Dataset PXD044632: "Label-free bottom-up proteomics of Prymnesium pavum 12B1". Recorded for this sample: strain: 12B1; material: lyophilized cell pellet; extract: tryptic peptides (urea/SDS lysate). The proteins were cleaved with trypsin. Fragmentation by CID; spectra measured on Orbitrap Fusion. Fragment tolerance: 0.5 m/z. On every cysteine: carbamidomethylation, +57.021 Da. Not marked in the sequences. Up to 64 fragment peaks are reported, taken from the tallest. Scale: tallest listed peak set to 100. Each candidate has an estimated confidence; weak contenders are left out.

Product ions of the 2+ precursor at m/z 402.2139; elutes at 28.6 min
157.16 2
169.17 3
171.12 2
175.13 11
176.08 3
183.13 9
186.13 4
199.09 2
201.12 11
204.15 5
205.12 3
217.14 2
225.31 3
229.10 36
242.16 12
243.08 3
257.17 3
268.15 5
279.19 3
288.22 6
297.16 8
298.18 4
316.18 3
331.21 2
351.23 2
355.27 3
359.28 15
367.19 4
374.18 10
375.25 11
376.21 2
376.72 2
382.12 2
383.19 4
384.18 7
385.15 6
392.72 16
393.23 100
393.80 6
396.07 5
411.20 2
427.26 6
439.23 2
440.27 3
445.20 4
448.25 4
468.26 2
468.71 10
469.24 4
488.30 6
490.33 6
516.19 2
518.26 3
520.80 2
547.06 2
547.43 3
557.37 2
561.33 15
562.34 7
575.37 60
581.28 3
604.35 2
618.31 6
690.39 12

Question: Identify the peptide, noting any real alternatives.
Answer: LDSEALR
Confidence: confident

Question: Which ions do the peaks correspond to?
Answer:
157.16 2 y1-H2O+
169.17 3 ?
171.12 2 ?
175.13 11 y1+
176.08 3 ?
183.13 9 ?
186.13 4 ?
199.09 2 ?
201.12 11 a2+
204.15 5 ?
205.12 3 ?
217.14 2 ?
225.31 3 ?
229.10 36 b2+
242.16 12 ?
243.08 3 ?
257.17 3 ?
268.15 5 ?
279.19 3 ?
288.22 6 ?
297.16 8 ?
298.18 4 ?
316.18 3 b3+
331.21 2 ?
351.23 2 ?
355.27 3 ?
359.28 15 y3+
367.19 4 ?
374.18 10 ?
375.25 11 ?
376.21 2 ?
376.72 2 ?
382.12 2 ?
383.19 4 ?
384.18 7 ?
385.15 6 ?
392.72 16 ?
393.23 100 precursor-H2O++
393.80 6 ?
396.07 5 ?
411.20 2 ?
427.26 6 b4-H2O+
439.23 2 ?
440.27 3 ?
445.20 4 b4+
448.25 4 ?
468.26 2 ?
468.71 10 ?
469.24 4 ?
488.30 6 ?
490.33 6 ?
516.19 2 b5+
518.26 3 ?
520.80 2 ?
547.06 2 ?
547.43 3 ?
557.37 2 y5-H2O+
561.33 15 ?
562.34 7 ?
575.37 60 y5+
581.28 3 ?
604.35 2 ?
618.31 6 ?
690.39 12 y6+

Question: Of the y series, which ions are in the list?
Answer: y1, y3, y5 and y6.

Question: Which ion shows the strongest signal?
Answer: The signal at m/z 393.23 corresponds to precursor-H2O++, namely the whole peptide after loss of water.

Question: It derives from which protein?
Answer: Myosin motor domain-containing protein (AB1Y20_003399, A0AB34JD81), residues 231 to 237; number of other genes with the same peptide: 1.

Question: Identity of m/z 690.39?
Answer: mz=690.39; ion=y6+; description=the last 6 residues (DSEALR), charge 1+